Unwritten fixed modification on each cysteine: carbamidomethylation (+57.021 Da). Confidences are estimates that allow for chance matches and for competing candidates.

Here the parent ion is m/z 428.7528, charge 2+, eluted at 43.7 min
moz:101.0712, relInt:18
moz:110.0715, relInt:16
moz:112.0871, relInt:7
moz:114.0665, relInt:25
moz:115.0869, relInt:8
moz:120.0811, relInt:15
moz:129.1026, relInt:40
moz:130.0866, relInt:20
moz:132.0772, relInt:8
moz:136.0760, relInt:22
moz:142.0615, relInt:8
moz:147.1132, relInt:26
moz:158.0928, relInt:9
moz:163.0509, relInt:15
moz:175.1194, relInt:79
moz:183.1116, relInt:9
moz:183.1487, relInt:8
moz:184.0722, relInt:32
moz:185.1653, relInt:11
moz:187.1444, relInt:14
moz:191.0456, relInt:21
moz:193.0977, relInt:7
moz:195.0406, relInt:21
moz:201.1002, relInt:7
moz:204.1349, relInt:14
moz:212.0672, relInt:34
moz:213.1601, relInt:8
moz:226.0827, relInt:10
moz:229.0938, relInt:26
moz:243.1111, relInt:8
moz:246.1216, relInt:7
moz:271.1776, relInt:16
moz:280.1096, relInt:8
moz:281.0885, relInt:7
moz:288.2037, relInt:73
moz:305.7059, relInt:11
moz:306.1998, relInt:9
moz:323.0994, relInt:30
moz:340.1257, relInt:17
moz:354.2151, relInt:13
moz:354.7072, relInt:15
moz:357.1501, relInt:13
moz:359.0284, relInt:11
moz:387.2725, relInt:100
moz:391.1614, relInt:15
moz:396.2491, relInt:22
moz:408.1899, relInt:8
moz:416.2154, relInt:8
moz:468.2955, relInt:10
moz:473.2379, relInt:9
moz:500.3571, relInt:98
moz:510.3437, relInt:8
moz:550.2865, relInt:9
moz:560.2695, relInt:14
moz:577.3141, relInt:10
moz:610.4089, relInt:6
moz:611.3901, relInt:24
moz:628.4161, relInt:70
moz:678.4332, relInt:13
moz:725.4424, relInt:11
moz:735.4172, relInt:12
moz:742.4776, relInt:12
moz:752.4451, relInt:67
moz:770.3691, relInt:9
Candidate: NNQLVIR
ID confidence: secure, 99%
Modified residues: none
Molecular formula: C36H65N13O11
Calculated mass: 855.4926 Da
Precursor error: -1.9 ppm
Explained intensity: 48%
Bonds covered: 5 of 6
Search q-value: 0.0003
Precursor neutral mass: 855.491 Da
Peak assignments: {"101.0712": "imm. Q", "112.0871": "imm. R-NH3", "158.0928": "y1-NH3", "175.1194": "y1", "185.1653": "int. LV-CO", "201.1002": "a2", "212.0672": "b2-NH3", "213.1601": "int. LV", "229.0938": "b2", "243.1111": "int. NQ", "271.1776": "y2-NH3", "288.2037": "y2", "306.1998": "y5-NH3++", "340.1257": "b3-NH3", "357.1501": "b3", "387.2725": "y3", "500.3571": "y4", "611.3901": "y5-NH3", "628.4161": "y5"}

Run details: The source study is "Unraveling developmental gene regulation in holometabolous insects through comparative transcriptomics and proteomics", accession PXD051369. The sample comes from Bombyx mori. Experimental condition: material: whole animal; time: pupa, day 3 post-pupation; stage: pupa. The proteins underwent trypsin digestion. MS2 spectra: HCD, acquired on Orbitrap Exploris 480.